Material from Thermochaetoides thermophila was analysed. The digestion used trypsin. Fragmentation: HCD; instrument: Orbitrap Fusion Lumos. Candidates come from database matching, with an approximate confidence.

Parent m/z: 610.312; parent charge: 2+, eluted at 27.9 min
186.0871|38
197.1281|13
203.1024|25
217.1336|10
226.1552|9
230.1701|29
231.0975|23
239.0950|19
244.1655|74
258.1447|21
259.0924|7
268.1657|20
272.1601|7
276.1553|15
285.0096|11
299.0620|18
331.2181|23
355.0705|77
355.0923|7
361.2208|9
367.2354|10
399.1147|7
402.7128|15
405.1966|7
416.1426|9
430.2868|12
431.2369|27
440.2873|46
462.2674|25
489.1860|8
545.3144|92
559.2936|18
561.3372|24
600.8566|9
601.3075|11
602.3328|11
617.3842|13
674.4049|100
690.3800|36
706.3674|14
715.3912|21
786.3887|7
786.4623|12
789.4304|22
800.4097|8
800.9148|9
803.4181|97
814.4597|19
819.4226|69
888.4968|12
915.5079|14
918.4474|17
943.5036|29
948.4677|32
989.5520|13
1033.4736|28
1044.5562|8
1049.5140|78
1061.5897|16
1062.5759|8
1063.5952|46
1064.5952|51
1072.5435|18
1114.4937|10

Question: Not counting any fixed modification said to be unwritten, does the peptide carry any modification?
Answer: No reportable modification.

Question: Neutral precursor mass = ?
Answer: The expression (m/z − 1.00728) × 2 evaluates to 1218.609 Da.

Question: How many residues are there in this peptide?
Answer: The peptide has 11 residues.

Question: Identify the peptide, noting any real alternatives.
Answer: AVTEEEVTSVR 99%

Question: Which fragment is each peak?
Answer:
* 361.2208 = y3
* 462.2674 = y4
* 561.3372 = y5
* 690.3800 = y6
* 819.4226 = y7
* 948.4677 = y8
* 1049.5140 = y9
* 272.1601 = b3
* 244.1655 = a3
* 601.3075 = prec-H2O^2+
* 489.1860 = int TEEE

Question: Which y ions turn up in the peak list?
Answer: y3, y4, y5, y6, y7, y8 and y9.

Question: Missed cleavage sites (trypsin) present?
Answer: No site was missed.